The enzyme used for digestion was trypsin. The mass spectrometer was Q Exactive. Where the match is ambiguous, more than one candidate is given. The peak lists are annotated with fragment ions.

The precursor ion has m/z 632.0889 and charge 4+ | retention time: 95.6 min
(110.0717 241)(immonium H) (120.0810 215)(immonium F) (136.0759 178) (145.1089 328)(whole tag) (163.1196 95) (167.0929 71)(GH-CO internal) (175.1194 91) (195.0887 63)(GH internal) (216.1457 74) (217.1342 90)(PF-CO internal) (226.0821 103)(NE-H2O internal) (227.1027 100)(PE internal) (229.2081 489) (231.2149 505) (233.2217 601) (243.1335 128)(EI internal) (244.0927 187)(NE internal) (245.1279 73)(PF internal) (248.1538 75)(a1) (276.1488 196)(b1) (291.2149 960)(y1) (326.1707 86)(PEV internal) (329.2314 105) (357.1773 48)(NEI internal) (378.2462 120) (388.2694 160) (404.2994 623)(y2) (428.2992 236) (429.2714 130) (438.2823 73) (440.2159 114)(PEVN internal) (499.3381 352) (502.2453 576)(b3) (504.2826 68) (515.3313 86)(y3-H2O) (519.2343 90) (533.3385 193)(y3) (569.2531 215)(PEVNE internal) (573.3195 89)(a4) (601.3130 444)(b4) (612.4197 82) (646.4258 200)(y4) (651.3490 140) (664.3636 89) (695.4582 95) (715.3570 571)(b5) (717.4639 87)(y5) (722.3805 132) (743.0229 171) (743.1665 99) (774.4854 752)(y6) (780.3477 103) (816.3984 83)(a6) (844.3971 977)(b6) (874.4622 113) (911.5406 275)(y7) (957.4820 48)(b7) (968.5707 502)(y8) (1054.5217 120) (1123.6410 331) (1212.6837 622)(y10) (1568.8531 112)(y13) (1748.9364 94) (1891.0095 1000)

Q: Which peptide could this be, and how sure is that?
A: (+144.10)-MPEVNEILENPFGHGALELK(+144.10) (almost certain, 99%)